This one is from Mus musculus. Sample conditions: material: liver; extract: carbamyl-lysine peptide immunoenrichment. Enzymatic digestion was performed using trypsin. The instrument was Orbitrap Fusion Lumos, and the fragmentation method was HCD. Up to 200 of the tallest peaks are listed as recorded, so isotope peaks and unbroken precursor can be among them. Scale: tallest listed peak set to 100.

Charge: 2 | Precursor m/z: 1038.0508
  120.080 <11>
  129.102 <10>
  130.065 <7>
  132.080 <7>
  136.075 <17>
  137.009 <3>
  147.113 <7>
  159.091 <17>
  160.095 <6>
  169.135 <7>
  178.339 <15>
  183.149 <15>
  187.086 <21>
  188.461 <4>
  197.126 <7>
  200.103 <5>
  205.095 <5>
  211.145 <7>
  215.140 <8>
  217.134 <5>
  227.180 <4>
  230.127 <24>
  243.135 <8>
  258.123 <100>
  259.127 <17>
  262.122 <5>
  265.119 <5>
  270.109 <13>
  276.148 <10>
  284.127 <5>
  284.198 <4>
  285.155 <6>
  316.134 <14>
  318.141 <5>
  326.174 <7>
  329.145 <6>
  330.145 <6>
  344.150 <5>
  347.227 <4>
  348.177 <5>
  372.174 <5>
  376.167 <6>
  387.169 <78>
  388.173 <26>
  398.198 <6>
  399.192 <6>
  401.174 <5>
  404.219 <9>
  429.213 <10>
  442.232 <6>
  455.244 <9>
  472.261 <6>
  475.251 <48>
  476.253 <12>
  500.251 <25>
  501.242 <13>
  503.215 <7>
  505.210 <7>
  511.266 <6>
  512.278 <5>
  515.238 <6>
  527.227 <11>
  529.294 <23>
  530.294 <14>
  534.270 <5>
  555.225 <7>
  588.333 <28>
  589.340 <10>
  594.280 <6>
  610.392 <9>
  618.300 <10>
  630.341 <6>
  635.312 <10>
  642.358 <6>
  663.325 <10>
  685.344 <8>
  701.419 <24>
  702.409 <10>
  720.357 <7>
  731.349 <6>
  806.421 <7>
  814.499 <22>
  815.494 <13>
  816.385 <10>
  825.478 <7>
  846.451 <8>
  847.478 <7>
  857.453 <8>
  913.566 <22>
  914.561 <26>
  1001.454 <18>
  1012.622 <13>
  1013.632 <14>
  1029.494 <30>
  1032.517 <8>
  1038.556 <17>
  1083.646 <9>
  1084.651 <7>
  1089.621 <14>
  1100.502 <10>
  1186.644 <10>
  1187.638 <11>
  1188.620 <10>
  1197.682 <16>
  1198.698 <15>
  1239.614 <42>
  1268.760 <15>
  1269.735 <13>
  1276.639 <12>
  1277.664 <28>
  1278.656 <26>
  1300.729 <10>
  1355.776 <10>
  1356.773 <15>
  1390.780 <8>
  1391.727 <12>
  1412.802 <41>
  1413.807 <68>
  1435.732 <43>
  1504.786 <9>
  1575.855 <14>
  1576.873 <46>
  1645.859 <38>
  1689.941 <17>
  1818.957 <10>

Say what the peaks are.
129.102	y1-H2O
136.075	Y immonium
147.113	y1
159.091	W immonium
230.127	a2
258.123	b2
259.127	b2 isotope
285.155	int NAV
329.145	int AQE
387.169	b3
388.173	b3 isotope
404.219	y3
429.213	int WEL
475.251	y4
476.253	y4 isotope
500.251	b4
588.333	y5
589.340	y5 isotope
663.325	b5
701.419	y6
814.499	y7
913.566	y8
1012.622	y9
1013.632	y9 isotope
1268.760	y12
1355.776	y13
1356.773	y13 isotope
1412.802	y14
1413.807	y14 isotope
1575.855	y15

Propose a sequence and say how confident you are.
AWELYGSANAVVLLIAQEK
Confidence: 0.90

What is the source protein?
Glutathione synthetase (Gss, P51855), residues 195 to 213 (not unique: other genes encoding it, 1).

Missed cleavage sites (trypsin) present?
None were missed.

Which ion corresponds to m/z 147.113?
m/z 147.113 corresponds to y1, i.e. the last residue (K), charge 1+.

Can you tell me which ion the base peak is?
Peak at m/z 258.123, assigned b2: the first 2 residues (AW), charge 1+.